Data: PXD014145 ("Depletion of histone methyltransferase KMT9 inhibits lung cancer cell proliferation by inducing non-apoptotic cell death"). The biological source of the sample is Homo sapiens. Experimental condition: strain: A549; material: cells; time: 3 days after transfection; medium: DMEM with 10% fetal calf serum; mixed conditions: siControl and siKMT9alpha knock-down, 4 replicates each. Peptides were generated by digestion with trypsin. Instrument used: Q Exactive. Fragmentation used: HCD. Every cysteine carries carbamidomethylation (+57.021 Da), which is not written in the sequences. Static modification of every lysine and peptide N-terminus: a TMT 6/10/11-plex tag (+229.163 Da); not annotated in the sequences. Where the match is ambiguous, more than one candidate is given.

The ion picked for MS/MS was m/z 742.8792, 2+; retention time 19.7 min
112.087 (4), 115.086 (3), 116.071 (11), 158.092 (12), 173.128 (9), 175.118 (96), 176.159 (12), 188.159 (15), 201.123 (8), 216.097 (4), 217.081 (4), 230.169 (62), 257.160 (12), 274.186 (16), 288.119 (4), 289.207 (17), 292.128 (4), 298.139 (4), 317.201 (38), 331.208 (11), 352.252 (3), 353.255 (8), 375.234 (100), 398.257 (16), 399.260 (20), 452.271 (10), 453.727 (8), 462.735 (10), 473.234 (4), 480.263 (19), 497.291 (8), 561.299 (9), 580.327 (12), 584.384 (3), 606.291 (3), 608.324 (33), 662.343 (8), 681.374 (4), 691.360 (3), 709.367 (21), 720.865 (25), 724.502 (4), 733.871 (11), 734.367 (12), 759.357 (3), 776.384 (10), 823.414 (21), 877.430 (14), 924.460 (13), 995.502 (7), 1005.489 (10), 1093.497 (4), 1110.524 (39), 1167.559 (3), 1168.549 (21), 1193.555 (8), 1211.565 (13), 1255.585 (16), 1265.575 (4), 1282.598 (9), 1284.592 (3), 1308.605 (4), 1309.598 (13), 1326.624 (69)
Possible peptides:
* SYQTNTADTVR (high)
Formula: C59[13C]4H102N17[15N]O23
Monoisotopic mass: 1483.7470 Da
Error: -2.1 ppm
Intensity explained: 71%
Bonds covered: 10 of 10
Source protein: Beta-1,4 N-acetylgalactosaminyltransferase 1 (B4GALNT1, Q00973)
Organism: Homo sapiens
Measured neutral mass: 1483.744 Da
Order not fixed by the main ion series: none
Matched peaks: 375.234 [y3+], 175.118 [y1+], 230.169 [tag ion], 1110.524 [b8+], 317.201 [b1+], 608.324 [b3+], 1168.549 [y10+], 823.414 [b5+], 709.367 [b4+], 480.263 [b2+], 289.207 [a1+], 274.186 [y2+], 877.430 [y8+], 1211.565 [b9+], 924.460 [b6+], 580.327 [a3+], 158.092 [y1-NH3+], 257.160 [y2-NH3+], 734.367 [parent-NH3++], 733.871 [parent-H2O++], 776.384 [y7+], 452.271 [a2+], 1005.489 [y9+], 561.299 [y5+], 173.128 [internal TV-CO], 201.123 [internal TV], 662.343 [y6+], 1193.555 [b9-H2O+], 995.502 [b7+], 216.097 [internal TN], 112.087 [immonium R-NH3], 473.234 [y4-NH3+], 681.374 [a4+], 1093.497 [b8-NH3+], 292.128 [internal YQ], 288.119 [internal TAD], 217.081 [internal DT], 691.360 [b4-H2O+], 759.357 [y7-NH3+]